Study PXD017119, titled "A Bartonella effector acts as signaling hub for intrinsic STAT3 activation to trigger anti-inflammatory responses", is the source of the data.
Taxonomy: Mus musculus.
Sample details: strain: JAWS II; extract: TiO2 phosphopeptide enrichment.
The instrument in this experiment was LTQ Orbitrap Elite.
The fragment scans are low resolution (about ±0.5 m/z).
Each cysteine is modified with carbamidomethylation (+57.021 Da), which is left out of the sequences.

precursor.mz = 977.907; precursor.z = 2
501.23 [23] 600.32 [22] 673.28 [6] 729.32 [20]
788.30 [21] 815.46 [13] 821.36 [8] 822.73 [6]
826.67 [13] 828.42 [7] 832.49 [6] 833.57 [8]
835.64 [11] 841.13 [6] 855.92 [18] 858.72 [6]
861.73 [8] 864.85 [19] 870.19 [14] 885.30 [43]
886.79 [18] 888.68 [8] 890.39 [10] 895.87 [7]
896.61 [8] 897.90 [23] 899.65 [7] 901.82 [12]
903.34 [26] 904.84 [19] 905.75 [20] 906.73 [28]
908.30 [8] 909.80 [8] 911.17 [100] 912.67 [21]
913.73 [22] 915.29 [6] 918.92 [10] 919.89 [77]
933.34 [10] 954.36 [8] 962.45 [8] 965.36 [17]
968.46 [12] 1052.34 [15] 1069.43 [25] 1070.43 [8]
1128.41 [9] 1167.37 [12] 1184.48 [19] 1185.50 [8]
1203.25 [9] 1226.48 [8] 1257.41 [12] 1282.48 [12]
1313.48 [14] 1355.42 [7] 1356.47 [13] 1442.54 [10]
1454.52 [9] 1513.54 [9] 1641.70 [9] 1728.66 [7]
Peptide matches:
- KSGAAEEDDS[Phospho]GVEVYYR - firm, 99%
Formula: C79H120N21O35P; Theoretical neutral mass: 1953.7993 Da; Backbone bonds with an ion: 8 of 16; Protein's organism: Mus musculus
Peak labels: 501.23 is y3 | 600.32 is y4 | 729.32 is y5 | 828.42 is y6 | 1167.37 is y9 | 1282.48 is y10 | 913.73 is y16++ | 673.28 is b7 | 788.30 is b8 | 903.34 is b9 | 1226.48 is b12 | 1355.42 is b13 | 1454.52 is b14 | 954.36 is y8-H3PO4 | 1069.43 is y9-H3PO4 | 1184.48 is y10-H3PO4 | 1313.48 is y11-H3PO4 | 1442.54 is y12-H3PO4 | 1513.54 is y13-H3PO4 | 1641.70 is y15-H3PO4 | 821.36 is y15-H3PO4++ | 1728.66 is y16-H3PO4 | 864.85 is y16-H3PO4++ | 904.84 is y16-H2O++ | 1128.41 is b12-H3PO4 | 1257.41 is b13-H3PO4 | 1356.47 is b14-H3PO4 | 885.30 is y7 or b9-H2O | 1052.34 is y8 or b10-H2O | 1185.50 is y10-H3PO4 iso1